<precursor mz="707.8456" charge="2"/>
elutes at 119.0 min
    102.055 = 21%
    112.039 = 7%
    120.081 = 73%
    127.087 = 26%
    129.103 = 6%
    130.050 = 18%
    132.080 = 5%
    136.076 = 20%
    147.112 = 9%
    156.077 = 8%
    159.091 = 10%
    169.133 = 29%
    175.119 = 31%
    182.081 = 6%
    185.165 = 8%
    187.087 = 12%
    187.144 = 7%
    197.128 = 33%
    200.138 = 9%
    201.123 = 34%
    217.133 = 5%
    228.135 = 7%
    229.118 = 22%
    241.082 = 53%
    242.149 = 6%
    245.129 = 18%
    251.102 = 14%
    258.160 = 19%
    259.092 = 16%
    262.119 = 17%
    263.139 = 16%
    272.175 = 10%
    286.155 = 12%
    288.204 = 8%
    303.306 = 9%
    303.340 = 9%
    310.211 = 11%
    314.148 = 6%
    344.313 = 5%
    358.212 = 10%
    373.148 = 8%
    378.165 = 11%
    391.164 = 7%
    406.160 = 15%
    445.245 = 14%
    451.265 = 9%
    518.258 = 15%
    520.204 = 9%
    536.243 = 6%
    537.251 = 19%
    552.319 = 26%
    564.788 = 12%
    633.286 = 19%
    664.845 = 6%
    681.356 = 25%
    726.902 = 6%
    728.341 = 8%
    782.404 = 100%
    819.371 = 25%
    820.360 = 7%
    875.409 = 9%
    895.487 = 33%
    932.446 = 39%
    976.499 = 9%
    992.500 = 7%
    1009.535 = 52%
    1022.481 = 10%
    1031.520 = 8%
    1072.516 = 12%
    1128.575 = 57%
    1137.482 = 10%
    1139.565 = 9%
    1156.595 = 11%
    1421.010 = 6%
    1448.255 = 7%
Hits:
1. [Acetyl]-SEFNITETYLR (prob. 0.99)
Modifications: acetylation on the N-terminus; Explained intensity: 48%; Bonds covered: 10 of 10; Observed mass: 1413.677 Da; Order not shown by the fragments: none
Fragment ions:
175.119 y1
288.204 y2
451.265 y3
552.319 y4
681.356 y5
782.404 y6
895.487 y7
1009.535 y8
1156.595 y9
130.050 b1
259.092 b2
406.160 b3
520.204 b4
633.286 b5
992.500 y8-NH3
1139.565 y9-NH3
241.082 b2-H2O
102.055 a1
378.165 a3
200.138 internal NI-CO
228.135 internal NI
262.119 internal FN
373.148 internal EFN-H2O
391.164 internal EFN
120.081 imm(F)
136.076 imm(Y)

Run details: The digest was prepared with trypsin. How were the ions fragmented? By HCD.